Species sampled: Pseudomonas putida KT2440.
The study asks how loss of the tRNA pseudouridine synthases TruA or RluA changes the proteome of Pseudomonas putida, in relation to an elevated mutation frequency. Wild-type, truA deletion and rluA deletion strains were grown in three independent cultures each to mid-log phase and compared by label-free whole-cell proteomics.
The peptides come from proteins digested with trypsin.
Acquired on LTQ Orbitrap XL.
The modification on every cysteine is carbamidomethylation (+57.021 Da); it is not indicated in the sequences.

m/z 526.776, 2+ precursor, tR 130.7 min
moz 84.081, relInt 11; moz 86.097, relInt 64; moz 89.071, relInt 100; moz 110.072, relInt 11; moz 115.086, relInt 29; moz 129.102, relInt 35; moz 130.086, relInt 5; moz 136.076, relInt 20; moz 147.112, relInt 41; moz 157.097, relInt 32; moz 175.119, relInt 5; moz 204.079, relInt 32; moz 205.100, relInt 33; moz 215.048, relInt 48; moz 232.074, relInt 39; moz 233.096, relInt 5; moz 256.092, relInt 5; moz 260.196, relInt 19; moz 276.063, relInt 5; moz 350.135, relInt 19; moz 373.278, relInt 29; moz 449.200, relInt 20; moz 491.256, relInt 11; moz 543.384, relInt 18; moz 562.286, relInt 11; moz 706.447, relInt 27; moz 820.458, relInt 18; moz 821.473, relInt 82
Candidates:
#1 ACDYAVLLK, probability 0.99
Mods: only the fixed ones | Calculated mass: 1051.5372 Da | Matched intensity: 62% | Cleavages seen: 7 of 8 | Organism: Pseudomonas putida | Measured neutral mass: 1051.537 Da | Stretches of unproven order: A5-V6
Annotation:
ion	m/z
y1 +K	147.112
y2 +L	260.196
y3 +L	373.278
y5 +AV	543.384
y6 +Y	706.447
y7 +D	821.473
y8++ +C	491.256
b2 +AC	232.074
y1-H2O	129.102
y1-NH3	130.086
a2	204.079
int CD	276.063
int DYA	350.135
int DYAV	449.200
imm(K-NH3)	84.081
imm(L/I)	86.097
imm(Y)	136.076